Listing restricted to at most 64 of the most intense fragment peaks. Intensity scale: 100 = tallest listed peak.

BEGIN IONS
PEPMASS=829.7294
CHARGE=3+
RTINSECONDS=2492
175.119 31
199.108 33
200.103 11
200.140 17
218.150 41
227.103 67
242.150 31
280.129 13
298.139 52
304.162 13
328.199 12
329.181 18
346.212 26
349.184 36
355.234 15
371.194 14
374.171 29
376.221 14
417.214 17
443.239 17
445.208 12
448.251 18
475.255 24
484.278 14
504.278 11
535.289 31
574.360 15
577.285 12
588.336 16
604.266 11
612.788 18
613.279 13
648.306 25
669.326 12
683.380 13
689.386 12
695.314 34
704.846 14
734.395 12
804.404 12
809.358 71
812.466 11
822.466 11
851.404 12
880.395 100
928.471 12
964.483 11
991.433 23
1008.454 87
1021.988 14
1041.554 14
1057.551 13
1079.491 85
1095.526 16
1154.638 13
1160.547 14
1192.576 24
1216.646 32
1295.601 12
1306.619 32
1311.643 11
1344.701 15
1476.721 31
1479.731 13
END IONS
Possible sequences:
#1 APEFTEAAGHGLNLAQANC(cam)SVSSR: 99%
Calculated mass: 2486.1608 Da
Precursor mass error: +2.2 ppm
Bonds covered: 14 of 23
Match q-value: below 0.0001
Interpreted peaks: y8 at 880.40 | y9 at 1008.45 | y10 at 1079.49 | y7 at 809.36 | int PE at 227.10 | b3 at 298.14 | y3 at 349.18 | y6 at 695.31 | int PE-CO at 199.11 | y12 at 1306.62 | y5 at 535.29 | y1 at 175.12 | y14 at 1476.72 | int PEF at 374.17 | b13²⁺ at 648.31 | y11 at 1192.58 | y9-NH3 at 991.43 | y4 at 448.25 | a4 at 417.21 | y21²⁺ at 1095.53 | b14²⁺ at 704.85 | y20²⁺ at 1021.99 | b15 at 1479.73 | b3-H2O at 280.13 | b4 at 445.21 | b13 at 1295.60 | int AQ at 200.10 | int PEFTE at 604.27

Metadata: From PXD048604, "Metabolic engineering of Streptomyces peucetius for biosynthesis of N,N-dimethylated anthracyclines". Sample from Streptomyces peucetius subsp. caesius. Protease for the digest: trypsin. Note that the data were acquired on Q Exactive HF with HCD fragmentation.